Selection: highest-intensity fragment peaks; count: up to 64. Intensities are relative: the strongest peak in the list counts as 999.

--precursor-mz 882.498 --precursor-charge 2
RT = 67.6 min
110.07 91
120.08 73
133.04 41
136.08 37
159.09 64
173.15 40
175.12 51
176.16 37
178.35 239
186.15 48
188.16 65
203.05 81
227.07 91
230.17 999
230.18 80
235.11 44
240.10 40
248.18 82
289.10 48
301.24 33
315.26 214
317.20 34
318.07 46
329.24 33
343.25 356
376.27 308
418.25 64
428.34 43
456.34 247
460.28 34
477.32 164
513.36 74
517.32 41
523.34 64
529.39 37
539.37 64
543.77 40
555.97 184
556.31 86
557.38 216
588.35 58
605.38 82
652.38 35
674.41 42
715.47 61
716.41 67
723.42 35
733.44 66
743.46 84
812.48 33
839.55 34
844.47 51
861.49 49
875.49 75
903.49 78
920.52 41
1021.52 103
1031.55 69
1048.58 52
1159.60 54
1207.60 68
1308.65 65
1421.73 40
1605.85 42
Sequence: (+229.16)-LLTWC(+57.02)QQQTK(+229.16)
Est. probability: 99%
Modifications: a TMT 6/10/11-plex tag on the N-terminus, carbamidomethylation on C5 and a TMT 6/10/11-plex tag on K10 | Intensity explained: 64% | Cleavages seen: 9 of 9 | Residues whose order the peaks leave open: none
Peak assignments:
110.07 91 (unassigned)
120.08 73 (unassigned)
133.04 41 (Imm-C(cam))
136.08 37 (unassigned)
159.09 64 (Imm-W)
173.15 40 (unassigned)
175.12 51 (unassigned)
176.16 37 (unassigned)
178.35 239 (unassigned)
186.15 48 (unassigned)
188.16 65 (unassigned)
203.05 81 (unassigned)
227.07 91 (unassigned)
230.17 999 (intact tag)
230.18 80 (unassigned)
235.11 44 (unassigned)
240.10 40 (unassigned)
248.18 82 (unassigned)
289.10 48 (internal-C(+57.02)Q)
301.24 33 (unassigned)
315.26 214 (a1+)
317.20 34 (unassigned)
318.07 46 (unassigned)
329.24 33 (unassigned)
343.25 356 (b1+)
376.27 308 (y1+)
418.25 64 (unassigned)
428.34 43 (a2+)
456.34 247 (b2+)
460.28 34 (unassigned)
477.32 164 (y2+)
513.36 74 (unassigned)
517.32 41 (unassigned)
523.34 64 (unassigned)
529.39 37 (a3+)
539.37 64 (b3-H2O+)
543.77 40 (unassigned)
555.97 184 (unassigned)
556.31 86 (unassigned)
557.38 216 (b3+)
588.35 58 (y3-NH3+)
605.38 82 (y3+)
652.38 35 (unassigned)
674.41 42 (unassigned)
715.47 61 (a4+)
716.41 67 (y4-NH3+)
723.42 35 (unassigned)
733.44 66 (y4+)
743.46 84 (b4+)
812.48 33 (unassigned)
839.55 34 (unassigned)
844.47 51 (y5-NH3+)
861.49 49 (y5+)
875.49 75 (a5+)
903.49 78 (b5+)
920.52 41 (unassigned)
1021.52 103 (y6+)
1031.55 69 (b6+)
1048.58 52 (unassigned)
1159.60 54 (b7+)
1207.60 68 (y7+)
1308.65 65 (y8+)
1421.73 40 (y9+)
1605.85 42 (unassigned)

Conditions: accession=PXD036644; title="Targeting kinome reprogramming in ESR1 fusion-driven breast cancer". The study's record names Homo sapiens and Mus musculus. Sample conditions: material: patient-derived xenograft tumor; clinical group: ER-positive breast cancer; fraction: 04. The proteins were cleaved with trypsin. The measurements used LTQ Orbitrap as the mass spectrometer and HCD for fragmentation.